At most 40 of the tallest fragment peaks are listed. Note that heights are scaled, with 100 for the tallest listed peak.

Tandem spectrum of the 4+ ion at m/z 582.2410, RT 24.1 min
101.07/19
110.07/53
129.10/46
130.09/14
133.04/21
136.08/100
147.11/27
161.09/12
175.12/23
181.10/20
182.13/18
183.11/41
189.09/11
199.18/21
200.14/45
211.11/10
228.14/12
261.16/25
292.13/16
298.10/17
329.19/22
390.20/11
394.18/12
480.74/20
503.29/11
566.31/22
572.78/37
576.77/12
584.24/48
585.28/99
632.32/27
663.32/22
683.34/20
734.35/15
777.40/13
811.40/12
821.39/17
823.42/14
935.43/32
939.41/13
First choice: YQDNQC(cam)VDNC(cam)HDPNPANHK
Certainty: 0.60
Not ruled out: none of these (confidence 0.40)
Matched peaks: 147.11 -> y1 | 566.31 -> y5 | 777.40 -> y7 | 292.13 -> b2 | 129.10 -> y1-H2O | 130.09 -> y1-NH3 | 663.32 -> y6-NH3 | 101.07 -> imm Q | 110.07 -> imm H | 133.04 -> imm C(cam) | 136.08 -> imm Y

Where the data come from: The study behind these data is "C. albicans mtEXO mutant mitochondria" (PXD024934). The origin of the sample is Candida albicans. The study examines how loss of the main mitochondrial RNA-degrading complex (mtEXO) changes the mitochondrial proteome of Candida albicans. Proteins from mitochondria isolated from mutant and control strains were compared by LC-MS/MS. Recorded for this sample: material: isolated mitochondria; extract: FASP trypsin digest. enzyme=trypsin. Note that the data were acquired on LTQ Orbitrap Elite with HCD fragmentation.